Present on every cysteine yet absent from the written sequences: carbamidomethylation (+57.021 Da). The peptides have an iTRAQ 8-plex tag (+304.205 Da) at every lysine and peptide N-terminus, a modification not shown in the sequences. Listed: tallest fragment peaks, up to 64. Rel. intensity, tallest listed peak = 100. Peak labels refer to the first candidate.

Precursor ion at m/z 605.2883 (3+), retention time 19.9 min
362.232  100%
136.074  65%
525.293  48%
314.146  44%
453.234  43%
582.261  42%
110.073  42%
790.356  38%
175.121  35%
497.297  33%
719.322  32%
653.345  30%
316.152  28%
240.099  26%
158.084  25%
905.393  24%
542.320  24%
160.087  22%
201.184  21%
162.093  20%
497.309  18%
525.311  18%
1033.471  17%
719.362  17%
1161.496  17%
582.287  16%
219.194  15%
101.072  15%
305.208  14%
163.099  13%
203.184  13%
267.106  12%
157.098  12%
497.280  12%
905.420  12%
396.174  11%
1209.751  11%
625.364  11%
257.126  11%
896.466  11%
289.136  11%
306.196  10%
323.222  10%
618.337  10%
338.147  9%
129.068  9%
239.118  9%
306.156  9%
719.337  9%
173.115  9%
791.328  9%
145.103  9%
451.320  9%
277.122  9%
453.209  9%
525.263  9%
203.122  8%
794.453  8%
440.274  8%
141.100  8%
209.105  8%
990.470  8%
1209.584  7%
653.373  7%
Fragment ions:
- y1, 175.121
- y2, 306.156
- y3, 453.234
- y4, 582.261
- y5, 719.337
- y6, 790.356
- y7, 905.393
- y7++, 453.209
- y8, 1033.471
- y9, 1161.496
- b1, 362.232
- b2, 525.293
- b3, 653.345
- y2-NH3, 289.136
- a2, 497.297
- a3, 625.364
- internal HE, 267.106
- Imm-H, 110.073
- Imm-Y, 136.074
Sequences that fit:
#1 GYQQQDAHEFMR (prob. 99%)
Mods: only the fixed ones; Calculated mass: 1812.8520 Da; Protein match: Ubiquitin carboxyl-terminal hydrolase (USP3, A0ABI7ZFW6); Residues: 277-288; Organism: Felis catus; Residues the ladder does not order: none

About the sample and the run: The sample under study is from Felis catus. Sample conditions: time: 7 days post-infection. Digestion of the proteins employed trypsin. Instrument of acquisition: TripleTOF 5600.